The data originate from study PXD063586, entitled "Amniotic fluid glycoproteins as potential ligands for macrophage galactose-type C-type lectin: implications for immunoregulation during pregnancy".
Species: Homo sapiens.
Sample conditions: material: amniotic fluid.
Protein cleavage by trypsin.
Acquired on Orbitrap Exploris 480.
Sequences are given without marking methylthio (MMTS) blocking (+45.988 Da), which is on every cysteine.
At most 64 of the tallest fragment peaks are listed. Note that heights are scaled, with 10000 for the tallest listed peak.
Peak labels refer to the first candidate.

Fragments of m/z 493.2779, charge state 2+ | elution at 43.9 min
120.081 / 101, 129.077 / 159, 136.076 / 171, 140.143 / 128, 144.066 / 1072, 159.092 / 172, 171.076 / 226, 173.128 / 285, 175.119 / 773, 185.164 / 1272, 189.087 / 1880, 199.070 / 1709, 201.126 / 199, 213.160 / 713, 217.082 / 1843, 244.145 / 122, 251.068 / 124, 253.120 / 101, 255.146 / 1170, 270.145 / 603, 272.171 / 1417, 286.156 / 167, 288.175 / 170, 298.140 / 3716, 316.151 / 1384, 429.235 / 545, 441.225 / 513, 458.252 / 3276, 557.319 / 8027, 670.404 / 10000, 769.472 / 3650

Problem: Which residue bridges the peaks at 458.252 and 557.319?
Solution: Delta = 99.067; match: valine (V) (residue mass 99.068).

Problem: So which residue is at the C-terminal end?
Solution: Arginine [R].

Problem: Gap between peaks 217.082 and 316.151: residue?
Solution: It works out to 99.069, which fits valine (V) (residue mass 99.068).

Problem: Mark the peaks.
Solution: 175.119 [y_1 +R] | 272.171 [y_2 +P] | 458.252 [y_3 +W] | 557.319 [y_4 +V] | 670.404 [y_5 +I] | 769.472 [y_6 +V] | 217.082 [b_2 +DT] | 316.151 [b_3 +V] | 429.235 [b_4 +I] | 255.146 [y_2-NH3] | 441.225 [y_3-NH3] | 199.070 [b_2-H2O] | 298.140 [b_3-H2O] | 189.087 [a_2] | 185.164 [int(VI-CO)] | 213.160 [int(VI)] | 286.156 [int(VW)] | 159.092 [imm(W)]

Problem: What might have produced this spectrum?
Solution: DTVIVWPR (high, 99%)

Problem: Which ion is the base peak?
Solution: m/z: 670.404 | Ion: y_5 | Description: the last 5 residues (IVWPR), charge 1+

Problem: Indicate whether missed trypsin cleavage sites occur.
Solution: Zero missed sites.

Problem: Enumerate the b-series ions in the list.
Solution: b2, b3 and b4.

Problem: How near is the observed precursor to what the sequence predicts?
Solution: The deviation from the calculated m/z of 493.2769 is +2.0 ppm.